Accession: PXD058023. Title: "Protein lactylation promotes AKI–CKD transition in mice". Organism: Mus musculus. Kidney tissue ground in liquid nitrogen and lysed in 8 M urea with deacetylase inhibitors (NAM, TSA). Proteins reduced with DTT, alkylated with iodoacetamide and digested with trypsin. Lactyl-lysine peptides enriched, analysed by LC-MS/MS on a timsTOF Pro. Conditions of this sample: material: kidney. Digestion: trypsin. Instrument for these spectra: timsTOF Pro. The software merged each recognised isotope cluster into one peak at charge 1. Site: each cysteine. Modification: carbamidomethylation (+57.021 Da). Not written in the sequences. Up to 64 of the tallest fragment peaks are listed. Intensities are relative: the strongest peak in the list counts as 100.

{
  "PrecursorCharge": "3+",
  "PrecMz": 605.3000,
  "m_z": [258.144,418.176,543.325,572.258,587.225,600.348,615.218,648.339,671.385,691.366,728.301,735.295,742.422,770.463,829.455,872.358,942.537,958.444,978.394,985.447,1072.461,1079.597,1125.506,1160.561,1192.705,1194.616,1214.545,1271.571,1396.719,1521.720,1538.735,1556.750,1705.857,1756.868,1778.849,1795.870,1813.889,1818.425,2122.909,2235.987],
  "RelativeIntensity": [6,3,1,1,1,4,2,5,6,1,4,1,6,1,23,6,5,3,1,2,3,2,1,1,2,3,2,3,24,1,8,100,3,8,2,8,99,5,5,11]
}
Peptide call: GK[+72.0211]CTTDHISAAGPWLK, probable
PTMs: lactylation on K2; Chemical formula: C79H124N22O25S; Calculated monoisotopic mass: 1812.8829 Da; Error: -2.6 ppm; Backbone bonds with an ion: 12 of 15; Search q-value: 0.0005; Protein match: Aconitate hydratase, mitochondrial (Aco2, Q99KI0); Location: 590-605; Organism: Mus musculus; Order not fixed by the main ion series: P13-K16
Fragment matches:
258.144: b2
418.176: b3
543.325: y4
572.258: b10 2+
600.348: y5
648.339: y12 2+
671.385: y6
735.295: b6
742.422: y7
829.455: y8
872.358: b7
942.537: y9
985.447: b8
1072.461: b9
1079.597: y10
1125.506: b10-H2O
1194.616: y11
1214.545: b11
1271.571: b12
1396.719: y13
1538.735: y14-H2O
1556.750: y14
1756.868: y15
1813.889: precursor